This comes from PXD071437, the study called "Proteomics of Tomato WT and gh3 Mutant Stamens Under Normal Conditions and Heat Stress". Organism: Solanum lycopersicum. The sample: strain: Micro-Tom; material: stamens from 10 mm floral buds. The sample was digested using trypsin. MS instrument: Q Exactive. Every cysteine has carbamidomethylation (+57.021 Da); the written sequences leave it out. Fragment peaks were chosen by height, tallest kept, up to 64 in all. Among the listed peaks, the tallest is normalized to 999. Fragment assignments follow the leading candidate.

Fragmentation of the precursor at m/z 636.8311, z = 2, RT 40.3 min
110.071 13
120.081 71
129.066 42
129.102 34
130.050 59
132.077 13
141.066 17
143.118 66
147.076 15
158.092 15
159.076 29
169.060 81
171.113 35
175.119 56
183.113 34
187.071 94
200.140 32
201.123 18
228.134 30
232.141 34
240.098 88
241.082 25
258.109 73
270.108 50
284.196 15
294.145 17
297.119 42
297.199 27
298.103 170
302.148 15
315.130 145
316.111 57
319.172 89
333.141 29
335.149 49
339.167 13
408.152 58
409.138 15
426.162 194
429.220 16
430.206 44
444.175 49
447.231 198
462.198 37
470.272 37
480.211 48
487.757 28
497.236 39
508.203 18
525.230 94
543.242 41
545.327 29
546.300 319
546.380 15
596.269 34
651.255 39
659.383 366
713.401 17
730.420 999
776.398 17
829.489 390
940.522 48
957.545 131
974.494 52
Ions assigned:
  175.119 y(1)
  232.141 y(2)
  319.172 y(3)
  447.231 y(4)
  546.300 y(5)
  659.383 y(6)
  730.420 y(7)
  829.489 y(8)
  957.545 y(9)
  187.071 b(2)
  316.111 b(3)
  444.175 b(4)
  543.242 b(5)
  158.092 y(1)-NH3
  302.148 y(3)-NH3
  429.220 y(4)-H2O
  430.206 y(4)-NH3
  713.401 y(7)-NH3
  940.522 y(9)-NH3
  470.272 y(9)-H2O²⁺
  169.060 b(2)-H2O
  298.103 b(3)-H2O
  426.162 b(4)-H2O
  525.230 b(5)-H2O
  596.269 b(6)-H2O
  159.076 a(2)
  143.118 int(VA-CO)
  171.113 int(VA)
  200.140 int(QV-CO)
  228.134 int(QV)
  240.098 int(EQ-H2O)
  258.109 int(EQ)
  284.196 int(VAL)
  297.119 int(GEQ-H2O)
  315.130 int(GEQ)
Candidates, best first: {"EGEQVALVQSGR": "high"}
Mods: none; Matched intensity: 82%; Cleavages seen: 10 of 11; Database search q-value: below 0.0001; Protein match: Pyruvate kinase (A0A3Q7G2Q9); Organism: Solanum lycopersicum; Stretches of unproven order: E1-G2